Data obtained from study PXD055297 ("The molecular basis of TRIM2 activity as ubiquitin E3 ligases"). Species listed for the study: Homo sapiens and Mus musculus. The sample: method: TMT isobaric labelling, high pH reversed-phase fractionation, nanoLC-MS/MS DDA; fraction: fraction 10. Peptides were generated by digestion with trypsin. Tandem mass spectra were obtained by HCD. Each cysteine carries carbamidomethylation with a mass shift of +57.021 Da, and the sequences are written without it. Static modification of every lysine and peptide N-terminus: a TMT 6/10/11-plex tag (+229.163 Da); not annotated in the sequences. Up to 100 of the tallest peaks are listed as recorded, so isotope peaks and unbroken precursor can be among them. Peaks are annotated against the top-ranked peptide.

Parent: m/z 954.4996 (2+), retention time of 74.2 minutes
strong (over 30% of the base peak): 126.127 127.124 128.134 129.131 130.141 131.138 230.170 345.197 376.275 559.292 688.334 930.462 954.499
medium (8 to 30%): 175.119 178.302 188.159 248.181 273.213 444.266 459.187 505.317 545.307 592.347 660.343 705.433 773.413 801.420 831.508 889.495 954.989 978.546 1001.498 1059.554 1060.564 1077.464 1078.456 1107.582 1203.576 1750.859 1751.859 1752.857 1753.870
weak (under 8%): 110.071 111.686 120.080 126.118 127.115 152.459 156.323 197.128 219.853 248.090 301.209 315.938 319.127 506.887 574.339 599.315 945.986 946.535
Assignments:
mz,ion
376.275,y_1+
505.317,y_2+
592.347,y_3+
705.433,y_4+
978.546,y_6+
1107.582,y_7+
345.197,b_1+
444.266,b_2+
559.292,b_3+
688.334,b_4+
801.420,b_5+
930.462,b_6+
1001.498,b_7+
1203.576,b_8+
574.339,y_3-H2O+
889.495,y_5-H2O+
660.343,a_4+
945.986,parent-NH3++
954.499,parent++
230.170,whole tag
126.118,reporter
126.127,reporter
127.124,reporter
128.134,reporter
129.131,reporter
130.141,reporter
131.138,reporter
First choice: DVDEIEAW[Oxidation]ISEK
Probability correct: 0.90
PTMs: oxidation on W8
Chemical formula: C79[13C]8H136N16[15N]2O29
Matched intensity: 75%
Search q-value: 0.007
Order taken from the database: none